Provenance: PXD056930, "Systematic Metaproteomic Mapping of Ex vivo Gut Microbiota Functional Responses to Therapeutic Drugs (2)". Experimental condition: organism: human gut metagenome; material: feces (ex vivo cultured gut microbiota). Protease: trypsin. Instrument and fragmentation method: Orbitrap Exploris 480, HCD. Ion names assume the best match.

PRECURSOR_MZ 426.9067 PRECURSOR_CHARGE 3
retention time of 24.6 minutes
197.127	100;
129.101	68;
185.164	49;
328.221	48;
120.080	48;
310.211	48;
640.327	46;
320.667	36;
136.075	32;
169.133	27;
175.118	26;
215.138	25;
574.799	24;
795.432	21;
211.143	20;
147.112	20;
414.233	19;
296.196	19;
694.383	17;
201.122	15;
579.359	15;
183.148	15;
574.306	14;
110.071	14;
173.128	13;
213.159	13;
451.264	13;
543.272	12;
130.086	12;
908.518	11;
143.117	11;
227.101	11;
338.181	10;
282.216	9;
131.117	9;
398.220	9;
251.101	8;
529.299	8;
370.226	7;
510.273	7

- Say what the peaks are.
  y1 +R 175.118, y2 +Y 338.181, y3 +I 451.264, y4 +K 579.359, y5 +D 694.383, y6 +T 795.432, y6^2+ 398.220, y7 +L 908.518, y8-H2O^2+ 510.273, y9-H2O^2+ 574.306, y9-NH3^2+ 574.799, imm(Y) 136.075

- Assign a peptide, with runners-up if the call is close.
  1. IQELTDKIYR | 0.99